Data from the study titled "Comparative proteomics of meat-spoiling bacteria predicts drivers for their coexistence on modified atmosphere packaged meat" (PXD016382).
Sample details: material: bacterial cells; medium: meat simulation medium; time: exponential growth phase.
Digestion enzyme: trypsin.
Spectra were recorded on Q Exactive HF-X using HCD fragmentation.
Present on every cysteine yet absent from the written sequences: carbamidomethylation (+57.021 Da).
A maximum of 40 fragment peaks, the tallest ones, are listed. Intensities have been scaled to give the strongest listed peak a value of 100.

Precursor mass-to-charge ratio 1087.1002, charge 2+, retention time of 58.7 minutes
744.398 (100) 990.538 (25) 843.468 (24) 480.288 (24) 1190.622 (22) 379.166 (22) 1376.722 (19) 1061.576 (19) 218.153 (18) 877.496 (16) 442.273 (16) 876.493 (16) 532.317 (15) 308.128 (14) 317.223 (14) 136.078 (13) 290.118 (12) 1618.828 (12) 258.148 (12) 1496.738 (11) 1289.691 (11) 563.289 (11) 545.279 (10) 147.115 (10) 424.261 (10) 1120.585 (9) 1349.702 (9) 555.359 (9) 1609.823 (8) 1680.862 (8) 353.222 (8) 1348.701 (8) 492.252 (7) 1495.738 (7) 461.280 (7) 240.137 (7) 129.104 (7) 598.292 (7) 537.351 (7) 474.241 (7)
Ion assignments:
147.12	y(1) +K
317.22	y(3) +AV
461.28	y(5) +SG
532.32	y(6) +A
744.40	y(8) +PD
843.47	y(9) +V
990.54	y(10) +F
1061.58	y(11) +A
1190.62	y(12) +E
1289.69	y(13) +V
1376.72	y(14) +S
1618.83	y(16) +NQ
258.15	b(3) +GVT
442.27	b(5) +LA
555.36	b(6) +L
240.14	b(3)-H2O
353.22	b(4)-H2O
424.26	b(5)-H2O
537.35	b(6)-H2O
129.10	a(2)
Ranking: {"GVTLALNQSVEAFVPDASGAVK": "fairly high"}
PTMs: none
Monoisotopic mass: 2172.1426 Da
Mass error: +19.9 ppm
Matched intensity: 60%
Bonds covered: 14 of 21
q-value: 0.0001
Measured neutral mass: 2172.186 Da
Probably mixed in: GSYALALM(+15.99)DLENPDAIYVAK [z=2] - y(2) 218.15, b(3) 308.13, b(4) 379.17, y(4) 480.29, b(5) 492.25, b(6) 563.29, y(8) 876.49